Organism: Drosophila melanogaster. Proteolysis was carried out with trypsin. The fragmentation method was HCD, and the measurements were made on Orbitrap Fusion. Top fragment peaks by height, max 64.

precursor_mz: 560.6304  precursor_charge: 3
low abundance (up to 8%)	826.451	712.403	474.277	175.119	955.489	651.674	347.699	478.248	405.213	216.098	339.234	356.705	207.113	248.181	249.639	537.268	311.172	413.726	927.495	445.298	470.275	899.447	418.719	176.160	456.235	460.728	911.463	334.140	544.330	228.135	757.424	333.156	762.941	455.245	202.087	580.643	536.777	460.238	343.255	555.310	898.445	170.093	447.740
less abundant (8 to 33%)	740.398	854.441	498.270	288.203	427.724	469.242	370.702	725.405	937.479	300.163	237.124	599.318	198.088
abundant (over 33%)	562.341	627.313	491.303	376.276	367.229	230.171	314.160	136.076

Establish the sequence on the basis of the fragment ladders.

Precursor: m/z 560.6304; charge: 3+; neutral mass: 1678.869 Da.

Starting from water plus a proton (19.018), the y series reads from the C-terminus:
y1 376.276: +357.258 = K(+229.16)
y2 491.303: +115.027 = D
y3 562.341: +71.038 = A
y4 725.405: +163.064 = Y
y5 826.451: +101.046 = T
From: last y ion; to: whole peptide (MH+); difference: 853.43 = a gap that this step does not resolve

b series read N-terminus first; origin at a proton (1.007):
b1 367.229: +366.222 = H with the terminal +229.16
b2 498.270: +131.041 = M
b3 627.313: +129.043 = E
b4 740.398: +113.085 = L/I
b5 854.441: +114.043 = N
b6 955.489: +101.048 = T

The peptide comes out as [+229.1629]-HMELNTYADK[+229.1629], calculated mass 1678.875 Da. The ladders do not distinguish L from I.

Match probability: 99%
Assigned peaks: 136.08 Y immonium, 198.09 NT-H2O internal, 216.10 NT internal, 228.14 LN internal, 230.17 intact tag, 249.64 b2^2, 314.16 b3^2, 339.23 a1, 367.23 b1, 370.70 b4^2, 376.28 y1, 405.21 y5-NH3^2, 413.73 y5^2, 418.72 b5-H2O^2, 427.72 b5^2, 469.24 b6-H2O^2, 470.28 a2, 474.28 y2-NH3, 478.25 b6^2, 491.30 y2, 498.27 b2, 544.33 y3-H2O, 562.34 y3, 599.32 a3, 627.31 b3, 712.40 a4, 725.41 y4, 740.40 b4, 826.45 y5, 854.44 b5, 927.50 a6, 937.48 b6-H2O, 955.49 b6